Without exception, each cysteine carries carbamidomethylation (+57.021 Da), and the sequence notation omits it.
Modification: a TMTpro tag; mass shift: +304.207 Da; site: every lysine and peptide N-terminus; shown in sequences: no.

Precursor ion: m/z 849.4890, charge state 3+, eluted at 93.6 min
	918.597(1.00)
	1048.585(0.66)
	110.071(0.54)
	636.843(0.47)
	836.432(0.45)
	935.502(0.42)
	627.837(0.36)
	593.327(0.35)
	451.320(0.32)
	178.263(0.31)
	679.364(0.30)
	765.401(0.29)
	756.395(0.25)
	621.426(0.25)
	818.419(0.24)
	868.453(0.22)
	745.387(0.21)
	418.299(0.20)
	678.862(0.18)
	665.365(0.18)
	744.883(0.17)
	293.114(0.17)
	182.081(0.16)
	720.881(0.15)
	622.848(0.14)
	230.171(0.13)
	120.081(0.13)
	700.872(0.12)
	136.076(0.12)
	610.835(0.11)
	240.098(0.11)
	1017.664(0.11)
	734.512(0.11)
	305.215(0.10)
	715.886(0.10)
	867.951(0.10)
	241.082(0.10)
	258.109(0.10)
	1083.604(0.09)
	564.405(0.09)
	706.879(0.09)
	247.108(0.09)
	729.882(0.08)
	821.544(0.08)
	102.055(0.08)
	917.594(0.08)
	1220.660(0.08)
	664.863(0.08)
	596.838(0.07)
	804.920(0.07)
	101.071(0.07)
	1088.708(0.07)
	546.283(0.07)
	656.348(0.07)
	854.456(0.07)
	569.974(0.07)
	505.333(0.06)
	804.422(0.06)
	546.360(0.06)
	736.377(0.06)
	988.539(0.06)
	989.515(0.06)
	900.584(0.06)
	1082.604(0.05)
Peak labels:
Imm-E: 102.055
Imm-H: 110.071
intact tag: 305.215
b1: 418.299
y1: 451.320
b2: 505.333
y2: 564.405
b8++: 593.327
y3: 621.426
b9-H2O++: 627.837
b9++: 636.843
b10-H2O++: 720.881
b10++: 729.882
y4: 734.512
b11-H2O++: 756.395
b11++: 765.401
b5-H2O: 818.419
y5: 821.544
b5: 836.432
b13-H2O++: 854.456
y6-H2O: 900.584
y6: 918.597
b6: 935.502
y7: 1017.664
b7: 1048.585
y8: 1088.708
Ranking:
* ISSEDVLHSWAVPSLGLK (near certain, 99%)
Mods: only the fixed ones
Formula: C104[13C]14H190N24[15N]4O33
Matched intensity: 61%
Bonds covered: 15 of 17
Precursor neutral mass: 2545.445 Da
Peptide ends: one end was not made by the enzyme

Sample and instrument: The specimen is from Mus musculus. Enzyme: trypsin. Instrument: Orbitrap Fusion Lumos (fragmentation by HCD).